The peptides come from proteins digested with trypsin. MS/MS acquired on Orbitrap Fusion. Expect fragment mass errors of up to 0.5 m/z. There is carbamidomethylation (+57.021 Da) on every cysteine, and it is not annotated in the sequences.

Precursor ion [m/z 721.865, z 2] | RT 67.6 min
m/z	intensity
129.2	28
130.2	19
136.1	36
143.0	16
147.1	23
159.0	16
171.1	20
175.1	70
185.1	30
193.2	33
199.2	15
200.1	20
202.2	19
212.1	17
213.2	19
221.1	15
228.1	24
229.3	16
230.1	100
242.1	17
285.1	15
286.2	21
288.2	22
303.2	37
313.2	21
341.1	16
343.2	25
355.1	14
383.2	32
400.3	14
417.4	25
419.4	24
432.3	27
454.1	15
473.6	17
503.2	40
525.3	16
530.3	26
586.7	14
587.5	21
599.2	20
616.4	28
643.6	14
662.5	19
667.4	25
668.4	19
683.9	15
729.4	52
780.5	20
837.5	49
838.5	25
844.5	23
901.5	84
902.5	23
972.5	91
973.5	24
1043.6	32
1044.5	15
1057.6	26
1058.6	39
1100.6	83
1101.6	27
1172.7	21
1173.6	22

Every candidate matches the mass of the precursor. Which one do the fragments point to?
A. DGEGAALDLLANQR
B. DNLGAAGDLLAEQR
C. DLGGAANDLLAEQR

B, namely DNLGAAGDLLAEQR.

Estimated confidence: 0.99
Fragment matches: 175.1 y1 +R, 303.2 y2 +Q, 432.3 y3 +E, 503.2 y4 +A, 616.4 y5 +L, 729.4 y6 +L, 844.5 y7 +D, 901.5 y8 +G, 972.5 y9 +A, 1043.6 y10 +A, 1100.6 y11 +G, 230.1 b2 +DN, 343.2 b3 +L, 400.3 b4 +G, 599.2 b7 +AAG, 285.1 y2-H2O, 286.2 y2-NH3, 212.1 b2-H2O, 383.2 b4-NH3, 525.3 b6-NH3, 202.2 a2, 902.5 y8 iso1, 973.5 y9 iso1, 1044.5 y10 iso1, 1101.6 y11 iso1